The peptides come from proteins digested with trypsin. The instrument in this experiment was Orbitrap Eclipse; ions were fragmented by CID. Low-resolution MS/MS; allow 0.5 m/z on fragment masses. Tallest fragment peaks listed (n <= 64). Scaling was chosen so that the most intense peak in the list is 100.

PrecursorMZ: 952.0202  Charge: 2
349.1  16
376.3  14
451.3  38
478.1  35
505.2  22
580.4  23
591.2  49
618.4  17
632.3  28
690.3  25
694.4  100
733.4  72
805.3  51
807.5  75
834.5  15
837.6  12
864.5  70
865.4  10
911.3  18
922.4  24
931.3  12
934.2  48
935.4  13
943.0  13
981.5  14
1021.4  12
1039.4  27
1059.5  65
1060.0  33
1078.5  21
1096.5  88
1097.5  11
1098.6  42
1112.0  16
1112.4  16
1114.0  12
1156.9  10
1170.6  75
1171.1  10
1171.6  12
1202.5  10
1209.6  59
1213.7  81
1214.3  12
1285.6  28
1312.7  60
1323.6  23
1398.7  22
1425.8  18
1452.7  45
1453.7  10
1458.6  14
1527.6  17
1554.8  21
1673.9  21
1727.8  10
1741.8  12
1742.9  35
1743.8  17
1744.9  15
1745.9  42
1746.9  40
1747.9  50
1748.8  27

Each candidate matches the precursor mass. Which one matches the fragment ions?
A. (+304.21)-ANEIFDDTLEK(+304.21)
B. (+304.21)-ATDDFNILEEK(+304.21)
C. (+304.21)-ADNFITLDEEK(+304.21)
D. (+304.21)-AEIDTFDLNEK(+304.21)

Answer: D
The b and y ion matches total 7 for A, 7 for B, 7 for C and 19 for D.

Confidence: near certain
Explained peaks: 376.3 b1, 451.3 y1, 505.2 b2, 580.4 y2, 618.4 b3, 694.4 y3, 733.4 b4, 807.5 y4, 834.5 b5, 922.4 y5, 943.0 parent-H2O^2, 981.5 b6, 1078.5 b7-H2O, 1096.5 b7, 1097.5 b7+i, 1170.6 y7, 1209.6 b8, 1285.6 y8, 1323.6 b9, 1398.7 y9, 1452.7 b10, 1453.7 b10+i, 1527.6 y10